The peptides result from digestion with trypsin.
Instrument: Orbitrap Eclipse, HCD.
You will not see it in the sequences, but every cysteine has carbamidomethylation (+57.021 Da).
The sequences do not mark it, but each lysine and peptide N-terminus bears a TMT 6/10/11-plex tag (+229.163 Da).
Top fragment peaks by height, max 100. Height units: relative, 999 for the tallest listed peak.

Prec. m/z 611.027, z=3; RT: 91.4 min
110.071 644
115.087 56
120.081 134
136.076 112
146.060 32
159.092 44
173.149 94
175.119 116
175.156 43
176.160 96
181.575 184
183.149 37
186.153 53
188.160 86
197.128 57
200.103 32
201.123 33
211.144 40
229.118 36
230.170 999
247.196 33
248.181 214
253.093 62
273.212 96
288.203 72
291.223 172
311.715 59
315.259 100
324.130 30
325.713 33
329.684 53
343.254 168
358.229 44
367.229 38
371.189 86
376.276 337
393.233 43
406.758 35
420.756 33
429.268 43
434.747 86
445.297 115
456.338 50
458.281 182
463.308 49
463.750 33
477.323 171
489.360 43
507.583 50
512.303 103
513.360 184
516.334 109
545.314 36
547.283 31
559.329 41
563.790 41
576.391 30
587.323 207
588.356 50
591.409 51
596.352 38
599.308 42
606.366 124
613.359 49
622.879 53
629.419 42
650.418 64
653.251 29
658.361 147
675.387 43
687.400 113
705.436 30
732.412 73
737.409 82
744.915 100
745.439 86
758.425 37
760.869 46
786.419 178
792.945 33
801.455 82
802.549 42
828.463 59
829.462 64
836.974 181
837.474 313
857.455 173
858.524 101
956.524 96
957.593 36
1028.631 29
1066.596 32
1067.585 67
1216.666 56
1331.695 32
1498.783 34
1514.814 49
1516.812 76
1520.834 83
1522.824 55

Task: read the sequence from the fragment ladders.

The precursor ion (m/z 611.027, charge 3+) has a neutral mass of 1830.059 Da.

y series read C-terminus first; origin at water plus a proton (19.018):
y1 376.276: +357.258 = K(+229.16)
y2 477.323: +101.047 = T
y3 606.366: +129.043 = E
Intact peptide (MH+) less the final y ion: 1224.70 = a stretch of undetermined residues

In the b series, reading runs from the N-terminus and begins at a proton (1.007):
b1 343.254: +342.247 = L/I with the terminal +229.16
b2 458.281: +115.027 = D
b3 587.323: +129.042 = E
b4 658.361: +71.038 = A
b5 786.419: +128.058 = Q
b6 857.455: +71.036 = A
b7 956.524: +99.069 = V

Across the two ladders, b 956.524 to the complement of y 606.366: 269.18 = tentatively L/I + R, order unknown

These singly charged ions give only part of the sequence: LDEAQAV[269.18]ETK. I and L are not distinguished.

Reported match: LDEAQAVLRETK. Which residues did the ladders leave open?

269.18 Da is LR, whose residues add up to 269.185.
Peptide mass: 1830.062 Da (calculated).

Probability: 99%
Fragment annotation:
- 376.276: y1+ +K
- 477.323: y2+ +T
- 606.366: y3+ +E
- 622.879: y9++
- 687.400: y10++ +E
- 744.915: y11++ +D
- 343.254: b1+ +L
- 458.281: b2+ +D
- 587.323: b3+ +E
- 658.361: b4+ +A
- 786.419: b5+ +Q
- 857.455: b6+ +A
- 956.524: b7+ +V
- 613.359: b9++ +LR
- 588.356: y3-H2O+
- 745.439: y4-NH3+
- 858.524: y5-NH3+
- 957.593: y6-NH3+
- 1028.631: y7-NH3+
- 315.259: a1+
- 559.329: a3+
- 758.425: a5+
- 829.462: a6+
- 230.170: cleaved tag